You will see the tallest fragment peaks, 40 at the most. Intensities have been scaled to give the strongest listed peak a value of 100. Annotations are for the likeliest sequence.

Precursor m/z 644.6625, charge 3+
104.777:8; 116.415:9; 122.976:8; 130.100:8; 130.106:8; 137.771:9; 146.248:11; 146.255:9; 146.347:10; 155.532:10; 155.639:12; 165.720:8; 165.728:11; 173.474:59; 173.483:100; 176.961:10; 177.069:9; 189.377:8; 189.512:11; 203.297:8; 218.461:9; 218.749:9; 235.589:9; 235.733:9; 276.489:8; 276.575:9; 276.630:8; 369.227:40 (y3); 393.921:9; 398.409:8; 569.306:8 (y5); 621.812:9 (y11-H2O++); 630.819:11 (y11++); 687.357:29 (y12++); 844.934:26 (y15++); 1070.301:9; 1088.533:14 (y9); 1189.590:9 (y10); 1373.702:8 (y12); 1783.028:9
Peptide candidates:
  SGVDSIIATFKDEAEPPR 90%
PTMs: none
Elemental formula: C84H134N22O30
Monoisotopic mass: 1930.9636 Da
Share of listed intensity explained: 27%
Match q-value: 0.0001
Residues the ladder does not order: S1-V3, D4-I6, F10-E13, A14-E15, P16-R18

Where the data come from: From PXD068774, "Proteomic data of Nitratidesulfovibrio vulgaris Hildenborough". The sample derives from Nitratidesulfovibrio vulgaris str. Hildenborough. Recorded for this sample: strain: Hildenborough DSM 644; material: whole cell pellet; treatment: no sulfamethoxazole; dose: 0 µM; medium: hydrogen, acetate, sulfate; time: day 31, late stationary phase; extract: tryptic digest of crude extract. The peptides result from digestion with trypsin. Measured on Orbitrap Fusion (HCD).